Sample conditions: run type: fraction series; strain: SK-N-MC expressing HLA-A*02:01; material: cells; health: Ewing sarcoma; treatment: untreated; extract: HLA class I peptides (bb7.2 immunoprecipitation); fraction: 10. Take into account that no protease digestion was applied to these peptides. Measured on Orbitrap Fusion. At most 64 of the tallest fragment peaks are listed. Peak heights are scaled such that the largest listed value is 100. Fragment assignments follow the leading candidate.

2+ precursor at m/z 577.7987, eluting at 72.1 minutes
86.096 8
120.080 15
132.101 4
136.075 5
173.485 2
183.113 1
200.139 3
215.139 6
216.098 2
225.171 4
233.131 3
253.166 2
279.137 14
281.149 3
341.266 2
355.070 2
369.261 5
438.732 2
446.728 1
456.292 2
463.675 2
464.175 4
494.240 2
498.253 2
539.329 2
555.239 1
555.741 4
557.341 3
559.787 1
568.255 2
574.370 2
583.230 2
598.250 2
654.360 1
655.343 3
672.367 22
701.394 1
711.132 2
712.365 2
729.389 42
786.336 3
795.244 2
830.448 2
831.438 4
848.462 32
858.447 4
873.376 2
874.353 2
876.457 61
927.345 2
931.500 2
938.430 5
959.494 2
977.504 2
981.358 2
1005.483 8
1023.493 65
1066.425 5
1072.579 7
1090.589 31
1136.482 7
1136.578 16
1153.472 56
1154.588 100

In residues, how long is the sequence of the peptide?
The peptide is 10 residues long.

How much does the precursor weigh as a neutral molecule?
The neutral mass is 1153.583 Da, from (m/z − 1.00728) × 2.

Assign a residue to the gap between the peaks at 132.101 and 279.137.
It works out to 147.036, which fits methionine (M) with oxidation (residue mass 147.035).

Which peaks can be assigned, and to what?
immonium L/I	86.096
immonium F	120.080
y1	132.101
y2-CH4SO	215.139
b2-NH3	253.166
y2	279.137
a3	341.266
b3	369.261
b8^2+	438.732
b4	456.292
b5-H2O	539.329
b5	557.341
y5	598.250
b6-H2O	654.360
b6-NH3	655.343
b6	672.367
a7	701.394
b7-NH3	712.365
b7	729.389
y7	786.336
a8	848.462
b8-H2O	858.447
b8	876.457
b9-CH4SO	959.494
b9-H2O	1005.483
b9	1023.493
prec	1154.588

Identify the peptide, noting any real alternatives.
#1 RLVSTDGFM[Oxidation]L - 99%

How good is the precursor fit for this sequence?
That is an error of +2.3 ppm, since the calculated m/z is 577.7973.

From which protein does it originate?
Ubiquitin conjugation factor E4 B (UBE4B, O95155), residues 679 to 688.

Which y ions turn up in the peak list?
y1, y2, y5 and y7.